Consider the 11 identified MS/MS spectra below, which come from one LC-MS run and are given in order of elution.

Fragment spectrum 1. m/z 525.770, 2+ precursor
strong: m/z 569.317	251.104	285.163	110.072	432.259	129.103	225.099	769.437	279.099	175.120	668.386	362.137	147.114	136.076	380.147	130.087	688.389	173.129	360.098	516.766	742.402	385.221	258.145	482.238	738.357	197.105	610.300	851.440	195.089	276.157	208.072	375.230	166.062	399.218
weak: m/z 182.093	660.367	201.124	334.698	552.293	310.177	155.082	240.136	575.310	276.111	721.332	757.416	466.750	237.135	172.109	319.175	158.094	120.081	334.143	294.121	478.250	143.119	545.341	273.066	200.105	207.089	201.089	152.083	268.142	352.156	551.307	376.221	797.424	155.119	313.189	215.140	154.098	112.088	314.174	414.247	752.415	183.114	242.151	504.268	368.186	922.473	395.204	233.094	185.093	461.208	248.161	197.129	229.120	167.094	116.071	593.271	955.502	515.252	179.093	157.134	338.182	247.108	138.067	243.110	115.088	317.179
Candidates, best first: {"QALQQYGSR": "90%"}
Modified residues: none
Molecular formula: C44H71N15O15
Monoisotopic mass: 1049.5254 Da
Bonds covered: 7 of 8
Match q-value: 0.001
Peaks accounted for: immonium R-NH3 at 112.09; immonium Y at 136.08; y1-NH3 at 158.09; a2 at 172.11; y1 at 175.12; b2-H2O at 182.09; b2 at 200.11; b3 at 313.19; y3 at 319.18; y4 at 482.24; parent-H2O(2+) at 516.77; y5-NH3 at 593.27; y5 at 610.30; y6-NH3 at 721.33; y6 at 738.36; y7 at 851.44; y8 at 922.47

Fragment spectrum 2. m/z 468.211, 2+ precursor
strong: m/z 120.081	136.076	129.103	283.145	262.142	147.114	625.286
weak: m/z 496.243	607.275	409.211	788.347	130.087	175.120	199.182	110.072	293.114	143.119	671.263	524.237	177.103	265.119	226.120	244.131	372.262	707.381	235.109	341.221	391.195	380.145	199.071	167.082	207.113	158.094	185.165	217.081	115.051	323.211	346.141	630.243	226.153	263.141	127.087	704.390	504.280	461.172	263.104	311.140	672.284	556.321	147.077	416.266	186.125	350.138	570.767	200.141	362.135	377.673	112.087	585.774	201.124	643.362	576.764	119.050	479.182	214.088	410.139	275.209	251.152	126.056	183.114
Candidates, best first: {"FYESFDK": "99%"}
Modified residues: none
Molecular formula: C45H58N8O14
Monoisotopic mass: 934.4072 Da
Bonds covered: 6 of 6
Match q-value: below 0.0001
Peaks accounted for: immonium F at 120.08; y1-H2O at 129.10; y1-NH3 at 130.09; immonium Y at 136.08; y1 at 147.11; int(ES-H2O) at 199.07; int(SF-CO) at 207.11; int(ES) at 217.08; int(SF) at 235.11; y2-H2O at 244.13; y2 at 262.14; int(FD) at 263.10; int(YE-CO) at 265.12; a2 at 283.15; int(YE) at 293.11; b2 at 311.14; int(SFD) at 350.14; int(YES-H2O) at 362.14; int(YES) at 380.15; y3-H2O at 391.20; y3 at 409.21; int(ESFD) at 479.18; y4 at 496.24; y5-H2O at 607.28; y5 at 625.29; y6 at 788.35

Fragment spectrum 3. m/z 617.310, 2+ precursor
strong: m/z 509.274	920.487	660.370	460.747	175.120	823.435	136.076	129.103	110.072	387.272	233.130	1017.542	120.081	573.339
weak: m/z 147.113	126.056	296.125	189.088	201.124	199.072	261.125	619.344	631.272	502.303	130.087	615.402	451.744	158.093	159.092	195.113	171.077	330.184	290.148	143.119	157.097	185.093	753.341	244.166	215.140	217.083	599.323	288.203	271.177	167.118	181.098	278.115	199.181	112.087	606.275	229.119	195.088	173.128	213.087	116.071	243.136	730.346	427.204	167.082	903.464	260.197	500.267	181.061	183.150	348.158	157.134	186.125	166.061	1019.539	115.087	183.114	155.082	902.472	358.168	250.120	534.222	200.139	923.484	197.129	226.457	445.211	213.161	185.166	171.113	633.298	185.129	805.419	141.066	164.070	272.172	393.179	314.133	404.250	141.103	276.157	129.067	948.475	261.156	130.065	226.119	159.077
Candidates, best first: {"ESPPYSADVLR": "99%"}
Modified residues: none
Molecular formula: C54H84N14O19
Monoisotopic mass: 1232.6037 Da
Bonds covered: 9 of 10
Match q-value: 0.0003
Peaks accounted for: immonium R-NH3 at 112.09; immonium Y at 136.08; int(SA-H2O) at 141.07; int(SP-CO) at 157.10; y1-NH3 at 158.09; int(SA) at 159.08; int(SP-H2O) at 167.08; int(PP-CO) at 167.12; y1 at 175.12; int(SP) at 185.09; int(VL-CO) at 185.17; a2 at 189.09; int(PP) at 195.11; b2-H2O at 199.07; int(VL) at 213.16; b2 at 217.08; int(PY-CO) at 233.13; int(PY) at 261.13; y2-NH3 at 271.18; y2 at 288.20; b3-H2O at 296.13; b3 at 314.13; int(PYS) at 348.16; y3 at 387.27; b4-H2O at 393.18; int(SPPY) at 445.21; y8-H2O(2+) at 451.74; y8(2+) at 460.75; y9-H2O(2+) at 500.27; y4 at 502.30; y9(2+) at 509.27; int(PYSAD) at 534.22; y5 at 573.34; int(PPYSAD) at 631.27; y6 at 660.37; y7-H2O at 805.42; y7 at 823.44; y8-H2O at 902.47; y8-NH3 at 903.46; y8 at 920.49; y9 at 1017.54

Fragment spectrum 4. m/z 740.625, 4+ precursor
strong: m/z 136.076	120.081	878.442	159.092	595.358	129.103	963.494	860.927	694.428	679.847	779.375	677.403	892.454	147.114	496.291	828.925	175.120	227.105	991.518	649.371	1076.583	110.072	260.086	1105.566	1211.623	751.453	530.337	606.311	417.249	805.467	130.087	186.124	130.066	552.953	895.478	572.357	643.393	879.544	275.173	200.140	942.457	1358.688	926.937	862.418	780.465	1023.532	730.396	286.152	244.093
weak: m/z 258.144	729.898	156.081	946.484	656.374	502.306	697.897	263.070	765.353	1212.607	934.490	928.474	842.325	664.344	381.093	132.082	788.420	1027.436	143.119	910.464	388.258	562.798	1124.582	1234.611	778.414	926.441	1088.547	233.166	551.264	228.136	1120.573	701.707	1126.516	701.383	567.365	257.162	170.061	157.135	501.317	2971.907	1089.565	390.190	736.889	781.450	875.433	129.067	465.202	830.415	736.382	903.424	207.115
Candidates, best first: {"REPLVVGKPSTFM(+15.99)M(+15.99)DYLANEFNIQK": "99%"}
Modified residues: oxidation on M13 and oxidation on M14
Molecular formula: C132H207N33O40S2
Monoisotopic mass: 2958.4620 Da
Bonds covered: 18 of 24
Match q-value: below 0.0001
Peaks accounted for: immonium F at 120.08; y1-H2O at 129.10; y1-NH3 at 130.09; immonium Y at 136.08; y1 at 147.11; y2-H2O at 257.16; y2-NH3 at 258.14; y2 at 275.17; b2 at 286.15; y3 at 388.26; b4 at 496.29; y4 at 502.31; a5 at 567.37; b5 at 595.36; y5 at 649.37; b12(2+) at 656.37; b6-NH3 at 677.40; b6 at 694.43; b13(2+) at 729.90; b13(2+) isotope at 730.40; b7 at 751.45; y6 at 778.41; b15(2+) at 860.93; y7-NH3 at 875.43; b8 at 879.54; y7 at 892.45; b16(2+) at 942.46; y8 at 963.49; y9 at 1076.58

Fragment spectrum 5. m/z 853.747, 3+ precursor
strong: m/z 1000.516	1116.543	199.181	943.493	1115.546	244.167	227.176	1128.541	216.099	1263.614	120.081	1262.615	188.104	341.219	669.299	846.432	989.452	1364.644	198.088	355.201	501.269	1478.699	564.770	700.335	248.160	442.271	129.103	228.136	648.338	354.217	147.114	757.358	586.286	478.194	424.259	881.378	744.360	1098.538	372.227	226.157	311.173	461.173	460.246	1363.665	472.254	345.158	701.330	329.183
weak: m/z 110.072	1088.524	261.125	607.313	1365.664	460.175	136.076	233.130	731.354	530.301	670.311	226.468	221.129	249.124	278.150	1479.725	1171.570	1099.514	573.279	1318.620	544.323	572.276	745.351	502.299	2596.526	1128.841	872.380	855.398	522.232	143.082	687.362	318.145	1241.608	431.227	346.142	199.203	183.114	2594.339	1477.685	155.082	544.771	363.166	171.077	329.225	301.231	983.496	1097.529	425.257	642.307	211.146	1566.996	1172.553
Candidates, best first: {"YPIGVASEGDVTELPGTEHFPDTK": "99%"}
Modified residues: none
Molecular formula: C114H171N27O40
Monoisotopic mass: 2558.2177 Da
Bonds covered: 12 of 23
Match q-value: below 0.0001
Peaks accounted for: immonium H at 110.07; immonium F at 120.08; y1-H2O at 129.10; immonium Y at 136.08; y1 at 147.11; a2 at 233.13; y2 at 248.16; b2 at 261.13; b4 at 431.23; y4 at 460.25; b5 at 530.30; y10(2+) at 564.77; y5 at 607.31; y6 at 744.36; y7-H2O at 855.40; b10 at 989.45; b11 at 1088.52; y10 at 1128.54; b12-H2O at 1171.57; y11 at 1241.61; b13 at 1318.62

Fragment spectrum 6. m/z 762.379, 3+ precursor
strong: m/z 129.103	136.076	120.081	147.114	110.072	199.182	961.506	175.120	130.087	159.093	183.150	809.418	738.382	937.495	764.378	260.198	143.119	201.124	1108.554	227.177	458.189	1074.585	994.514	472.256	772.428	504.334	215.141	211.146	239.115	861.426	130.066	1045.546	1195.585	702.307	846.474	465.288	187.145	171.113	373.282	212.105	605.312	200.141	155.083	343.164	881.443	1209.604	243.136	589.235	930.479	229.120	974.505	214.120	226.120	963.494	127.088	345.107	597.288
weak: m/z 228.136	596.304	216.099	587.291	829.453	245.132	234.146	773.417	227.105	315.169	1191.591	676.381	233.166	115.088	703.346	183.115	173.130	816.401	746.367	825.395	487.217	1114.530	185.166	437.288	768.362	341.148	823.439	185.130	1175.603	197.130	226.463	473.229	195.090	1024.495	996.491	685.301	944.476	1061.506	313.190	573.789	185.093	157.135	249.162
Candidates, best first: {"AKDPLFGLTM(+15.99)GGGSQASTDLFR": "90%"}
Modified residues: oxidation on M10
Molecular formula: C99H157N27O33S
Monoisotopic mass: 2284.1158 Da
Bonds covered: 8 of 21
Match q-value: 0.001
Peaks accounted for: immonium F at 120.08; y1 at 175.12; b2-NH3 at 183.12; b2 at 200.14; b3 at 315.17; y6 at 738.38; y7 at 809.42; y8 at 937.50; y9 at 1024.50; y12 at 1195.59
Likely also present: IITHPNFNGNTLDNDIMLIK, 3+, precursor 761.73. Ions: y1 at 147.11; b2 at 227.18; y2 at 260.20; y3 at 373.28; b4 at 465.29; b6 at 676.38; y8 at 961.51; b9 at 994.51; b10 at 1108.55; b11 at 1209.60

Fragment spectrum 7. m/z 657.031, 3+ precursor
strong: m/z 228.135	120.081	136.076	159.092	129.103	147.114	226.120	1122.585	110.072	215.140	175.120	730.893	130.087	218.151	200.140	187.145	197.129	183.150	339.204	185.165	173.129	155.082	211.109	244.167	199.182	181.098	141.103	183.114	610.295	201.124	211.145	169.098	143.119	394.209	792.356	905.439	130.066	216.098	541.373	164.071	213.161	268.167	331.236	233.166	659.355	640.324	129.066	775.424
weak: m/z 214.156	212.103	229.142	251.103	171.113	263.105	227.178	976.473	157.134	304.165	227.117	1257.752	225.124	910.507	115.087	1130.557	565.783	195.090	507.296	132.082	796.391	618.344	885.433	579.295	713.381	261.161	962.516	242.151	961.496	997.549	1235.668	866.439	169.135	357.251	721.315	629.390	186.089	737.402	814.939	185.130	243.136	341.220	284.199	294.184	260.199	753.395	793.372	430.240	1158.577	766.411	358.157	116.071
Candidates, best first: {"LNLPAPQIPDHELEAIAK": "99%"}
Modified residues: none
Molecular formula: C89H145N23O27
Monoisotopic mass: 1968.0680 Da
Bonds covered: 10 of 17
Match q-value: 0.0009
Peaks accounted for: immonium H at 110.07; y1-H2O at 129.10; y1-NH3 at 130.09; y1 at 147.11; a2 at 200.14; y2-NH3 at 201.12; b2-NH3 at 211.11; y2 at 218.15; b2 at 228.14; y3 at 331.24; int(PQI) at 339.20; b3 at 341.22; int(PAPQ) at 394.21; int(PAPQI) at 507.30; y11(2+) at 618.34; int(PDHELE) at 721.32; y13(2+) at 730.89; y14(2+) at 766.41; y15(2+) at 814.94; y8 at 910.51; y10 at 1122.59; y11 at 1235.67

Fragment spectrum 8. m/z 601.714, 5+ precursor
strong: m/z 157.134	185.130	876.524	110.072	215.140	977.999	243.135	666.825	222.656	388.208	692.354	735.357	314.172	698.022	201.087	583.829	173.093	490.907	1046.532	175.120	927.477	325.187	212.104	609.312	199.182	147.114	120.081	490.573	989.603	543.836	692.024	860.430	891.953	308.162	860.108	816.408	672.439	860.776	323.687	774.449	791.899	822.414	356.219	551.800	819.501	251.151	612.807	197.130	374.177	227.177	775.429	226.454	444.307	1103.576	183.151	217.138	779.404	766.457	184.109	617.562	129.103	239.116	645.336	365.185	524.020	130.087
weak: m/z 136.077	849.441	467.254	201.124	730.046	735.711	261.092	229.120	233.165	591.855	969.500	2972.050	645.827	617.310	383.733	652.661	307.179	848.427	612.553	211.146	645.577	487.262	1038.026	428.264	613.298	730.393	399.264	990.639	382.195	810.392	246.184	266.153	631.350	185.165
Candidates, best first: {"LAEIIEMIHTASLIHDDVLDESDIRR": "99%"}
Modified residues: none
Molecular formula: C129H214N36O44S
Monoisotopic mass: 3003.5335 Da
Bonds covered: 19 of 25
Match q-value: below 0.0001
Peaks accounted for: immonium H at 110.07; a2 at 157.13; int(TA) at 173.09; y1 at 175.12; b2 at 185.13; int(II-CO) at 199.18; int(AE) at 201.09; int(SL) at 201.12; int(EI-CO) at 215.14; y3(2+) at 222.66; int(II) at 227.18; int(LD) at 229.12; int(HT) at 239.12; int(EI) at 243.14; int(IH) at 251.15; int(EM) at 261.09; b3 at 314.17; y5(2+) at 323.69; int(EII) at 356.22; int(IEM) at 374.18; int(MIH) at 382.20; y6(2+) at 388.21; y3 at 444.31; int(IIEM) at 487.26; y12(3+) at 490.57; y12(3+) isotope at 490.91; y9(2+) at 551.80; y10(2+) at 609.31; y11(2+) at 666.83; y18(3+) at 698.02; y12(2+) at 735.36; y19(3+) at 735.71; y20(3+) at 779.40; y13(2+) at 791.90; y21(3+) at 822.41; y22(3+) at 860.11; y15(2+) at 891.95; y16(2+) at 927.48; y17(2+) at 978.00; y18-NH3(2+) at 1038.03; y18(2+) at 1046.53

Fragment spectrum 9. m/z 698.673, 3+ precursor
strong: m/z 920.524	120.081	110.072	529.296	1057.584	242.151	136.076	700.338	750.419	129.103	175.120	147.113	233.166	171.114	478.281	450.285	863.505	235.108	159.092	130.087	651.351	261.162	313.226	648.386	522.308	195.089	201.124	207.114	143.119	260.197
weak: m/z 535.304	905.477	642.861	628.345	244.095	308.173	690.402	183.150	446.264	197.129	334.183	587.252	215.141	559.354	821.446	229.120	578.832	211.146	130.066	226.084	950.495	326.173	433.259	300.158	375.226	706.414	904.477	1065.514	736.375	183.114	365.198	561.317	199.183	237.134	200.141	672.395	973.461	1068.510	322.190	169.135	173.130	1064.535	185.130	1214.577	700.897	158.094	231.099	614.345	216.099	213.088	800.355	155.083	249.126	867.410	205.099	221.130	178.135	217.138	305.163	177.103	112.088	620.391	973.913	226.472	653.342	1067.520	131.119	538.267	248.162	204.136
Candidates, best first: {"YAVFGYVTENEDFLADLK": "99%"}
Modified residues: none
Molecular formula: C98H140N20O31
Monoisotopic mass: 2092.9993 Da
Bonds covered: 12 of 17
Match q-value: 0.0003
Peaks accounted for: immonium F at 120.08; y1-H2O at 129.10; y1-NH3 at 130.09; immonium Y at 136.08; y1 at 147.11; a2 at 207.11; b2 at 235.11; y2 at 260.20; b3 at 334.18; y3 at 375.23; y4 at 446.26; b5 at 538.27; y5 at 559.35; y6 at 706.41; y7 at 821.45; y8 at 950.50; y9 at 1064.54

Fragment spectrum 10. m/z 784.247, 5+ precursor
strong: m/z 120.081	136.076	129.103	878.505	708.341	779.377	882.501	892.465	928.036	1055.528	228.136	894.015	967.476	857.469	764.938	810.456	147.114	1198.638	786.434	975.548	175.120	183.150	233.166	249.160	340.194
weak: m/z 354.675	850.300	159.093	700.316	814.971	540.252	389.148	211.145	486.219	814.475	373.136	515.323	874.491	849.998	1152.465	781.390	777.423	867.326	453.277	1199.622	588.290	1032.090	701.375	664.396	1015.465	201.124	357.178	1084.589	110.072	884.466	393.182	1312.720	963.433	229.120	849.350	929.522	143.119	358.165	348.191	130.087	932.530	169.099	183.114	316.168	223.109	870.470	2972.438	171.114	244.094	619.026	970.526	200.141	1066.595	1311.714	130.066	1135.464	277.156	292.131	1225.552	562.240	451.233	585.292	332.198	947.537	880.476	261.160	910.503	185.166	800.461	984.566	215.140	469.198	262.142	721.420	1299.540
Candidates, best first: {"FLKPSVAGFLLQKELDYLVGAVSNPKRPFAAIVGGSK": "90%"}
Modified residues: none
Molecular formula: C184H294N46O48
Monoisotopic mass: 3916.1979 Da
Bonds covered: 14 of 36
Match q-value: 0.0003
Peaks accounted for: immonium F at 120.08; y1-H2O at 129.10; y1-NH3 at 130.09; immonium Y at 136.08; y1 at 147.11; int(VAG) at 228.14; a2 at 233.17; b2 at 261.16; int(PFA) at 316.17; y4 at 348.19; int(ELD) at 358.17; y19(3+) at 619.03; y13(2+) at 664.40; y14(2+) at 721.42; y15(2+) at 764.94; b8 at 800.46; y16(2+) at 814.48; y16(2+) isotope at 814.97; y17(2+) at 850.00; y18(2+) at 878.51; b16(2+) at 894.02; y19(2+) at 928.04; b9-H2O at 929.52; b9 at 947.54; b17(2+) at 975.55; y20(2+) at 984.57; b18(2+) at 1032.09

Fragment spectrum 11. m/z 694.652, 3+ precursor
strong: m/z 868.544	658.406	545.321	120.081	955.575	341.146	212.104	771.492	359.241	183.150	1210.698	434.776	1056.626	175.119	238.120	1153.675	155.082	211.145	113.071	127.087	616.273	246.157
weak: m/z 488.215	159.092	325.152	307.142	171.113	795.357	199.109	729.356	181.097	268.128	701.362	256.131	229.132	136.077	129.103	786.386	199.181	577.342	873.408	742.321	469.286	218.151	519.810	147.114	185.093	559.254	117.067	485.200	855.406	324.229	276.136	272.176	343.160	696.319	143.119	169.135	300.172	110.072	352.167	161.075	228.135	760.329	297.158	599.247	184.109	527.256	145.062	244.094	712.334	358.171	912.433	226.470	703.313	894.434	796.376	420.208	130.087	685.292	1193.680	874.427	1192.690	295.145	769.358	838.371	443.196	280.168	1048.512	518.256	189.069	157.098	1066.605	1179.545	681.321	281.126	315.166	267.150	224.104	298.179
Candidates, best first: {"GMFGFFFAEGPVNNFSDAK": "90%"}
Modified residues: none
Molecular formula: C98H132N22O27S
Monoisotopic mass: 2080.9353 Da
Bonds covered: 8 of 18
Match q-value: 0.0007
Peaks accounted for: immonium F at 120.08; y1-H2O at 129.10; y1-NH3 at 130.09; y1 at 147.11; a2 at 161.08; b2 at 189.07; y2 at 218.15; y3-H2O at 315.17; y4 at 420.21; y12-NH3(2+) at 616.27; y6 at 681.32; y7 at 795.36; y8 at 894.43; y10 at 1048.51
Likely also present: GSPNEFAGIGPTSPLLWLAR, 3+, precursor 695.04. Ions: b2 at 145.06; y1 at 175.12; y2 at 246.16; y3 at 359.24; b5 at 485.20; y4 at 545.32; y5 at 658.41; b8 at 760.33; y6 at 771.49; y7 at 868.54; b9 at 873.41; y8 at 955.58; y9 at 1056.63; y10 at 1153.68; y11 at 1210.70

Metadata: The protease here was trypsin. Fragmented by HCD.